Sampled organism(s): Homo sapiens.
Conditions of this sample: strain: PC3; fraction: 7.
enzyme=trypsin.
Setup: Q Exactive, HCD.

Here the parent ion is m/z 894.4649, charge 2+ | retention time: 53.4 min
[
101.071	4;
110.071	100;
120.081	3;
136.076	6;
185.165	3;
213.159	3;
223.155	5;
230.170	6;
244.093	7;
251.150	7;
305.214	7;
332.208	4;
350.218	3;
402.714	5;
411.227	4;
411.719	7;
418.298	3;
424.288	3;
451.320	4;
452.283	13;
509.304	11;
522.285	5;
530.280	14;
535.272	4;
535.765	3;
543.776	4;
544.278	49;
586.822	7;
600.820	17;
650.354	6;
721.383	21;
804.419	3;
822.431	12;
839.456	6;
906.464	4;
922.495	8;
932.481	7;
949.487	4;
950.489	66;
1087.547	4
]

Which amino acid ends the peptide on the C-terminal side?
Asparagine (N)

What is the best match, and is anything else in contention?
* (+304.21)-FGPDTQHLVLNEN (secure)

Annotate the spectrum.
m/z 452.283: b1+
m/z 509.304: b2+
m/z 721.383: b4+
m/z 822.431: b5+
m/z 950.489: b6+
m/z 1087.547: b7+
m/z 544.278: b7++
m/z 600.820: b8++
m/z 650.354: b9++
m/z 244.093: y2-H2O+
m/z 804.419: b5-H2O+
m/z 932.481: b6-H2O+
m/z 535.272: b7-H2O++
m/z 535.765: b7-NH3++
m/z 424.288: a1+
m/z 922.495: a6+
m/z 185.165: int(LV-CO)
m/z 213.159: int(LV)
m/z 223.155: int(HL-CO)
m/z 251.150: int(HL)
m/z 350.218: int(HLV)
m/z 101.071: Q immonium
m/z 110.071: H immonium
m/z 120.081: F immonium
m/z 305.214: whole tag